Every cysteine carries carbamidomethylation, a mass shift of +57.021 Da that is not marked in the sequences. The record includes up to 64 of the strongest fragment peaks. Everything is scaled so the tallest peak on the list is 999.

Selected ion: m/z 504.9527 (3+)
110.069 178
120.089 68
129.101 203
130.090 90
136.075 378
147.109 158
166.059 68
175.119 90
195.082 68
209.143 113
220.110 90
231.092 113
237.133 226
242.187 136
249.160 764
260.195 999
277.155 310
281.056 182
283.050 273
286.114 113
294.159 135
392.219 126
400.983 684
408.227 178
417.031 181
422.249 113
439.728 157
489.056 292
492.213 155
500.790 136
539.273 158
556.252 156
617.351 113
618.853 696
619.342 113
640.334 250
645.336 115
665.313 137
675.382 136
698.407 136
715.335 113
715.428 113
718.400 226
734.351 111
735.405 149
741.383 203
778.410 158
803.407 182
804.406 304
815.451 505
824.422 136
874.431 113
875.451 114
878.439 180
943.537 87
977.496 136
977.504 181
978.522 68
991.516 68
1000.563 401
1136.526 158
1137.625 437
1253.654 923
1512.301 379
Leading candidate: YIVHGKPTLEDLK (0.99)
Modified residues: none
Theoretical neutral mass: 1511.8348 Da
Mass error: +1.0 ppm
Matched intensity: 53%
Protein's organism: Sus scrofa
Identified fragments:
- 260.20: y2
- 617.35: y5
- 718.40: y6
- 815.45: y7
- 408.23: y7(2+)
- 943.54: y8
- 1000.56: y9
- 500.79: y9(2+)
- 1137.63: y10
- 618.85: y11(2+)
- 675.38: y12(2+)
- 277.16: b2
- 698.41: b6
- 1253.65: b11
- 129.10: y1-H2O
- 242.19: y2-H2O
- 778.41: b7-NH3
- 249.16: a2
- 237.13: internal-VH
- 294.16: internal-VHG
- 422.25: internal-VHGK
- 110.07: immonium H
- 136.08: immonium Y

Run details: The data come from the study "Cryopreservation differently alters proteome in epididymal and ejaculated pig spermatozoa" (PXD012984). The sample under study is from Sus scrofa domesticus. Conditions of this sample: material: spermatozoa. Digestion of the proteins employed trypsin. Data acquired on TripleTOF 5600.